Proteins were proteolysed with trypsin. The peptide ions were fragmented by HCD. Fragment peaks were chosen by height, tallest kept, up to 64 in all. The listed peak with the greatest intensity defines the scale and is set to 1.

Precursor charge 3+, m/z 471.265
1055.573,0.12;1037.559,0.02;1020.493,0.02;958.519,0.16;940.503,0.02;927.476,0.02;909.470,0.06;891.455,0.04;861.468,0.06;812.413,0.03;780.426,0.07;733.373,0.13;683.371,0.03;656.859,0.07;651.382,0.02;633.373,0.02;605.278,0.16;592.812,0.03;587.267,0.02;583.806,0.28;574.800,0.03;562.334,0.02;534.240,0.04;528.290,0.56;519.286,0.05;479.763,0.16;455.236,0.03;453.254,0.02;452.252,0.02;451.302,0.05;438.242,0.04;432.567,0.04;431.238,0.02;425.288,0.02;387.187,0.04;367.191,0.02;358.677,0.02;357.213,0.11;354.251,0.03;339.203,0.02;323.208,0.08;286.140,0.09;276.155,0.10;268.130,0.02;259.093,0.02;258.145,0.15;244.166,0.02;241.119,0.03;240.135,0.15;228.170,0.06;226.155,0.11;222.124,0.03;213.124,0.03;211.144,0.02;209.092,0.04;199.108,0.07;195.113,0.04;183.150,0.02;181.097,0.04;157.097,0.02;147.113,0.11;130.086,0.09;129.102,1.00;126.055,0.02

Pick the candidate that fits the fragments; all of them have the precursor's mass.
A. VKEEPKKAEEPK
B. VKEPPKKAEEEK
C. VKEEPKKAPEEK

B
The b and y ion matches total 8 for A, 16 for B and 8 for C.

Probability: 0.99
Ions assigned: 129.102: y1-H2O; 130.086: y1-NH3; 147.113: y1; 195.113: internal PP; 211.144: b2-NH3; 226.155: internal PK; 228.170: b2; 258.145: y2-H2O; 259.093: internal EE; 276.155: y2; 323.208: internal PPK; 339.203: b3-H2O; 354.251: internal PKK; 357.213: b3; 358.677: y6-NH3^2; 367.191: y6^2; 387.187: y3-H2O; 425.288: internal PKKA; 431.238: y7^2; 438.242: y11^3; 451.302: internal PPKK; 452.252: internal KEPP; 479.763: y8^2; 519.286: y9-H2O^2; 528.290: y9^2; 534.240: y4; 583.806: y10-H2O^2; 587.267: y5-H2O; 592.812: y10^2; 605.278: y5; 651.382: internal PPKKAE; 656.859: y11^2; 683.371: internal PKKAEE; 733.373: y6; 861.468: y7; 940.503: y8-H2O; 958.519: y8; 1037.559: y9-H2O; 1055.573: y9